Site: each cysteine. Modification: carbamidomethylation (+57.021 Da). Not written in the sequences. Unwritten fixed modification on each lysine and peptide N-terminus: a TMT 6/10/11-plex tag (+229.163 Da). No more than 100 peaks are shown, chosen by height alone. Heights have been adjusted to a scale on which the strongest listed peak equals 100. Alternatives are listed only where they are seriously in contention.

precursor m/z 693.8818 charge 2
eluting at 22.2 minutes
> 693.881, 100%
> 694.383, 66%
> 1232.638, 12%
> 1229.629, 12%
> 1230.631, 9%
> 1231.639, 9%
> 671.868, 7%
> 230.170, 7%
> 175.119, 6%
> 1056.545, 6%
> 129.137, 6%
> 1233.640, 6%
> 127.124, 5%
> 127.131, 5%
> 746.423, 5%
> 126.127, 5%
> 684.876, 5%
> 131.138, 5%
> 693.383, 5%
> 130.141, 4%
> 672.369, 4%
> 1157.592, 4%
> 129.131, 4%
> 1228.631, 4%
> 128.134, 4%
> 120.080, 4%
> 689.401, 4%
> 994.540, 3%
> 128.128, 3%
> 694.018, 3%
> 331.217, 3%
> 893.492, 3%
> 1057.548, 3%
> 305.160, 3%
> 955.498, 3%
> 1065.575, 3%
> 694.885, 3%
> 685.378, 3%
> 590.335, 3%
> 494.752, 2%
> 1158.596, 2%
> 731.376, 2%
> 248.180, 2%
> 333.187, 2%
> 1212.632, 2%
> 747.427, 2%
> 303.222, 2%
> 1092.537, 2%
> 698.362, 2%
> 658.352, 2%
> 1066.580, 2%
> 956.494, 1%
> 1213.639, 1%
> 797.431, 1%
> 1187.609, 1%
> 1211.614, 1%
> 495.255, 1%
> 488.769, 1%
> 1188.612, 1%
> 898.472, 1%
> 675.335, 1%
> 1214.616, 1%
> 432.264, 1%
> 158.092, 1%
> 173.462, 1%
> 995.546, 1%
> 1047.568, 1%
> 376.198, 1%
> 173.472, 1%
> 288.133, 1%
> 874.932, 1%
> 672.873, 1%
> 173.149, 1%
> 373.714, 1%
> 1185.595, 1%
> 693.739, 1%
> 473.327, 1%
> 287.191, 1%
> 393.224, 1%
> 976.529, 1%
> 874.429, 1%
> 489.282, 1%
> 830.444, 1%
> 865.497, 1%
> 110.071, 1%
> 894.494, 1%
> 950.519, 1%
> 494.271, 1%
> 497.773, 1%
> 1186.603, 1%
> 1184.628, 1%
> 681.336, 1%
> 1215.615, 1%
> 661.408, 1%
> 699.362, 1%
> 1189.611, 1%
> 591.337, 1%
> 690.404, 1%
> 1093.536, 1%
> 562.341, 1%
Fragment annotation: {"693.881": "prec^2", "694.383": "prec^2 M+1", "230.170": "whole tag", "175.119": "y(1)", "1056.545": "y(10)", "129.137": "tag reporter", "127.124": "tag reporter", "127.131": "tag reporter", "746.423": "b(6)", "126.127": "tag reporter", "684.876": "prec-H2O^2", "131.138": "tag reporter", "130.141": "tag reporter", "129.131": "tag reporter", "128.134": "tag reporter", "120.080": "imm F", "689.401": "b(5)", "994.540": "b(8)", "128.128": "tag reporter", "331.217": "b(1)", "893.492": "b(7)", "1057.548": "y(10) M+1", "305.160": "y(2)-NH3", "955.498": "y(9)", "1065.575": "b(9)", "694.885": "prec^2 M+2", "685.378": "prec-H2O^2 M+1", "590.335": "b(4)", "747.427": "b(6) M+1", "303.222": "a(1)", "698.362": "y(6)", "1066.580": "b(9) M+1", "956.494": "y(9) M+1", "797.431": "y(7)", "898.472": "y(8)", "432.264": "b(2)", "158.092": "y(1)-NH3", "995.546": "b(8) M+1", "1047.568": "b(9)-H2O", "376.198": "y(3)-NH3", "393.224": "y(3)", "976.529": "b(8)-H2O", "489.282": "b(3)", "865.497": "a(7)", "894.494": "b(7) M+1", "494.271": "y(4)", "681.336": "y(6)-NH3", "661.408": "a(5)", "699.362": "y(6) M+1", "591.337": "b(4) M+1", "690.404": "b(5) M+1", "562.341": "a(4)"}
Possible sequences:
1) TTGTVGFTAFR (near certain, 99%)
Chemical formula: C60[13C]4H100N15[15N]O18 | Theoretical neutral mass: 1385.7506 Da | Precursor mass error: -1.1 ppm | Order not shown by the fragments: none

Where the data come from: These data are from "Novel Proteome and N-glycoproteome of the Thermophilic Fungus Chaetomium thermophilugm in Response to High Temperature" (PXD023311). Derived from Thermochaetoides thermophila. Recorded for this sample: strain: CGMCC 3.17990; material: mycelium; medium: CCM medium; time: 3 days growth; temperature: 30, 50 and 55 °C mixed in one TMT set; fraction: 10. Enzyme: trypsin. Note that the data were acquired on Q Exactive Plus with HCD fragmentation.